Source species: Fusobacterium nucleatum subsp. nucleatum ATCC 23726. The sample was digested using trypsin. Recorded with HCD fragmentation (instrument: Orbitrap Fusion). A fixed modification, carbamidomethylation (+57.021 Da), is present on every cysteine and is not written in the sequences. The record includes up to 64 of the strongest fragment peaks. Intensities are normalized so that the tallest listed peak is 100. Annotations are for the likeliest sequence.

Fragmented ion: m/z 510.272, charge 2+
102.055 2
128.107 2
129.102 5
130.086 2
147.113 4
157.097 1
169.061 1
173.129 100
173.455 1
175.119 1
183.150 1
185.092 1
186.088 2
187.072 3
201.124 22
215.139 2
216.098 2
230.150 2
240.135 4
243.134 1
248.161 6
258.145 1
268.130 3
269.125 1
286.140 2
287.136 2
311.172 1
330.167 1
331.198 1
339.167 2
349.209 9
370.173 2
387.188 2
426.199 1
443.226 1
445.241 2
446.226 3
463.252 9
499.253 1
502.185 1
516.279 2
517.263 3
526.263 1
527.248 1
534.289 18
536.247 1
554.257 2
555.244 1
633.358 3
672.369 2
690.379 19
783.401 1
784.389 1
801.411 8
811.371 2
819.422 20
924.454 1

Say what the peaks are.
147.113  y1
248.161  y2
349.209  y3
463.252  y4
534.289  y5
633.358  y6
690.379  y7
819.422  y8
201.124  b2
330.167  b3
387.188  b4
129.102  y1-18
130.086  y1-17
230.150  y2-18
331.198  y3-18
445.241  y4-18
446.226  y4-17
516.279  y5-18
517.263  y5-17
672.369  y7-18
801.411  y8-18
173.129  a2
157.097  int(GV)
169.061  int(EG-18)
186.088  int(AN)
187.072  int(EG)
215.139  int(LE-28)
216.098  int(NT)
243.134  int(LE)
268.130  int(EGV-18)
269.125  int(ANT-18)
286.140  int(EGV)
287.136  int(ANT)
102.055  imm. E

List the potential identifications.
{"SLEGVANTTK": "confident, 99%"}

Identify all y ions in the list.
y1, y2, y3, y4, y5, y6, y7 and y8.

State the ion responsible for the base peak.
m/z 173.129 corresponds to a2, i.e. the first 2 residues (SL), charge 1+, minus CO.

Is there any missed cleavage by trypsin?
It has none.